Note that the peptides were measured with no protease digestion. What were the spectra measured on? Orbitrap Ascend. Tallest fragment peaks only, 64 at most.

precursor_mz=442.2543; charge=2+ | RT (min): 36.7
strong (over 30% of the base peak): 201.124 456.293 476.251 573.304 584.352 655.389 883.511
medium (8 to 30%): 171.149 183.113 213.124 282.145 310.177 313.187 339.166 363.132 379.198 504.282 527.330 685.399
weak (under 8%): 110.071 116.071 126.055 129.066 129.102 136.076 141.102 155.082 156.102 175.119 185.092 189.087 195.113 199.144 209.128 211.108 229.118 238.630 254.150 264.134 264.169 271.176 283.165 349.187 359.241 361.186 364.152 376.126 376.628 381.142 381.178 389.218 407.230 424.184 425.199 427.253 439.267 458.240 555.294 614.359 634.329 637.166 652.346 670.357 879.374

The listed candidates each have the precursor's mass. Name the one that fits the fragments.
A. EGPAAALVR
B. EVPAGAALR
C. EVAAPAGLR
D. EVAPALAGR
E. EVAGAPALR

Answer: E (EVAGAPALR). Matched b and y ion counts: 1 for A, 4 for B, 4 for C, 4 for D and 8 for E.

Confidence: 0.99
Fragment ions: 456.293 -> y4; 655.389 -> y7; 201.124 -> a2; 584.352 -> y6; 339.166 -> b4-H2O; 282.145 -> b3-H2O; 527.330 -> y5; 175.119 -> y1; 439.267 -> y4-NH3; 264.169 -> y5++; 229.118 -> b2; 211.108 -> b2-H2O; 359.241 -> y3; 271.176 -> y2-NH3; 129.066 -> internal AG